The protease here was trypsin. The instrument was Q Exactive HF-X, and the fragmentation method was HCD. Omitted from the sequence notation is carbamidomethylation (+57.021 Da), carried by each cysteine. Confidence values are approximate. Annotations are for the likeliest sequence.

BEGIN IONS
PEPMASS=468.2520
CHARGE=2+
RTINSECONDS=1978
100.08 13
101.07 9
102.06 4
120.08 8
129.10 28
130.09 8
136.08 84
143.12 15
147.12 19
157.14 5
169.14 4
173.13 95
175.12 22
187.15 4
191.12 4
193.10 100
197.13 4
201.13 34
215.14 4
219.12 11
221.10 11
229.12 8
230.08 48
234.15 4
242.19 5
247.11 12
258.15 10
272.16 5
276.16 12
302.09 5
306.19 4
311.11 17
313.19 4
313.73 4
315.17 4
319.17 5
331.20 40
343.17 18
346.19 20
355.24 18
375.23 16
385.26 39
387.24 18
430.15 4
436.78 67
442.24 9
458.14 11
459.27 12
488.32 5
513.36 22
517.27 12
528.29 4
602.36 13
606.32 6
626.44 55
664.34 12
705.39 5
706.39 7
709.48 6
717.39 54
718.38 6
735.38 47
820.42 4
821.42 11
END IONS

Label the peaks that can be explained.
- 147.12: y1 +K
- 234.15: y2 +S
- 331.20: y3 +P
- 517.27: y5 +GE
- 664.34: y6 +F
- 735.38: y7 +A
- 201.13: b2 +TV
- 272.16: b3 +A
- 129.10: y1-H2O
- 130.09: y1-NH3
- 313.19: y3-H2O
- 442.24: y4-H2O
- 173.13: a2
- 102.06: imm E
- 120.08: imm F

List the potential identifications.
1. TVAFGEPSK	0.99
Probably co-isolated: GYDNIVEK, 2+, precursor 469.24. Ions: b2 221.10, y2 276.16, y3 375.23, y4 488.32, y5 602.36, y6 717.39